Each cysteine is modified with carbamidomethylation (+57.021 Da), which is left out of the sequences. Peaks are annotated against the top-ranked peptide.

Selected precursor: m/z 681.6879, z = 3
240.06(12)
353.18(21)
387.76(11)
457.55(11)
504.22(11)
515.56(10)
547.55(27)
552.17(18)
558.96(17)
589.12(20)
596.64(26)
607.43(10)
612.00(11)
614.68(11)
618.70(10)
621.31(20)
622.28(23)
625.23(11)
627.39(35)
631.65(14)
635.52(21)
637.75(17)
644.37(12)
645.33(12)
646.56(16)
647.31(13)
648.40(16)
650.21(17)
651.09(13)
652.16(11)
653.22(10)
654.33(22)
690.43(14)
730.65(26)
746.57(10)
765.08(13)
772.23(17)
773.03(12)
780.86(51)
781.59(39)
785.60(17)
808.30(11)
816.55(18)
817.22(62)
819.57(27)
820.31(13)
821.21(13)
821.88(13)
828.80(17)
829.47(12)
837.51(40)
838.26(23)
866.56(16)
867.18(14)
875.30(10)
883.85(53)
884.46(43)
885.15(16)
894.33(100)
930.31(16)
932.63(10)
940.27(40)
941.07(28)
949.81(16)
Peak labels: 894.33 is y14++, 780.86 is y12++, 837.51 is y13++, 730.65 is y11++, 353.18 is b3-NH3+, 648.40 is y5+, 240.06 is b2-NH3+, 932.63 is y7+
Rank 1: QQLLTERQNFHMEQLK
Estimated confidence: 0.99
Modifications: none | Precursor mass error: +2.5 ppm | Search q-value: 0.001 | Protein match: SWI/SNF complex subunit SMARCC1 (Smarcc1, P97496) | Residues whose order the peaks leave open: E6-N9, F10-H11, M12-K16

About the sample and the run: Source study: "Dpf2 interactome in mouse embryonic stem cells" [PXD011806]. Organism: Mus musculus. The study asks which proteins interact with Dpf2, a subunit of the BAF chromatin remodelling complex, in mouse embryonic stem cells. Formaldehyde cross-linked FLAG-tagged Dpf2 was affinity purified and compared with a tagged beta-galactosidase control, with three replicate purifications each. Enzymatic digestion was performed using trypsin. The spectra come from LTQ Orbitrap Velos, and fragmentation was by CID. Expect fragment mass errors of up to 0.5 m/z.